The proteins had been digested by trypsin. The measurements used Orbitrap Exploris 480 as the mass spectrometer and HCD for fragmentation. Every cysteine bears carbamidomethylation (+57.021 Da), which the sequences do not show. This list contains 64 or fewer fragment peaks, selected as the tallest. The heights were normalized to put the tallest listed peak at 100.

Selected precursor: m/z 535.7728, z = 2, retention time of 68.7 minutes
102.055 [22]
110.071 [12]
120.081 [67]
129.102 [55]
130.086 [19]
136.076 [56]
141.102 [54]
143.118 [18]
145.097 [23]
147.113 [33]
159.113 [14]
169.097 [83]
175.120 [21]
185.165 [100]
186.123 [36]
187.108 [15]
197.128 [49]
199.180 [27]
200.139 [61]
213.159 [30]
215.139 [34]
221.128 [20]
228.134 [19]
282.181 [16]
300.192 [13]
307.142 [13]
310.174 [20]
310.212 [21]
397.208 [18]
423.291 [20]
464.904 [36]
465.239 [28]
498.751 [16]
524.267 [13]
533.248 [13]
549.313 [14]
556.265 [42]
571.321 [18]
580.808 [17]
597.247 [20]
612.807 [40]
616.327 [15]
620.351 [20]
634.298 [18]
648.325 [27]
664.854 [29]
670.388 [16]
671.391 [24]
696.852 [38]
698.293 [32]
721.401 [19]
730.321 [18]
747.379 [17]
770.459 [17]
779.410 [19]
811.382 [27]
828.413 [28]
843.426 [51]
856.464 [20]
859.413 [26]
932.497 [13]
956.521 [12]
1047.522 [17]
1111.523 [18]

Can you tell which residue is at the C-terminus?
That is lysine (K).

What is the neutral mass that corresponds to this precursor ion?
Mass (neutral) 1069.531 Da, computed as (m/z − 1.00728) × 2.

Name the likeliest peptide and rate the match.
* NLLM(ox)LYCK | 95%

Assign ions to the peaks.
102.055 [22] unassigned
110.071 [12] unassigned
120.081 [67] unassigned
129.102 [55] y1-H2O
130.086 [19] y1-NH3
136.076 [56] immonium Y
141.102 [54] unassigned
143.118 [18] unassigned
145.097 [23] unassigned
147.113 [33] y1
159.113 [14] unassigned
169.097 [83] unassigned
175.120 [21] unassigned
185.165 [100] unassigned
186.123 [36] unassigned
187.108 [15] unassigned
197.128 [49] unassigned
199.180 [27] unassigned
200.139 [61] a2
213.159 [30] unassigned
215.139 [34] unassigned
221.128 [20] unassigned
228.134 [19] b2
282.181 [16] unassigned
300.192 [13] unassigned
307.142 [13] y2
310.174 [20] unassigned
310.212 [21] unassigned
397.208 [18] unassigned
423.291 [20] unassigned
464.904 [36] unassigned
465.239 [28] unassigned
498.751 [16] unassigned
524.267 [13] unassigned
533.248 [13] unassigned
549.313 [14] unassigned
556.265 [42] unassigned
571.321 [18] unassigned
580.808 [17] unassigned
597.247 [20] unassigned
612.807 [40] unassigned
616.327 [15] unassigned
620.351 [20] unassigned
634.298 [18] unassigned
648.325 [27] unassigned
664.854 [29] unassigned
670.388 [16] unassigned
671.391 [24] unassigned
696.852 [38] unassigned
698.293 [32] unassigned
721.401 [19] unassigned
730.321 [18] y5
747.379 [17] b6-NH3
770.459 [17] unassigned
779.410 [19] y6-CH4SO
811.382 [27] unassigned
828.413 [28] unassigned
843.426 [51] y6
856.464 [20] unassigned
859.413 [26] unassigned
932.497 [13] unassigned
956.521 [12] unassigned
1047.522 [17] unassigned
1111.523 [18] unassigned

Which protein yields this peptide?
SusC/RagA family TonB-linked outer membrane protein (DWZ32_19145, A0A3E4L0X7, Bacteroides intestinalis), residues 1070 to 1077; the same sequence is also encoded elsewhere (other genes: 4).

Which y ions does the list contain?
y1, y2, y5 and y6.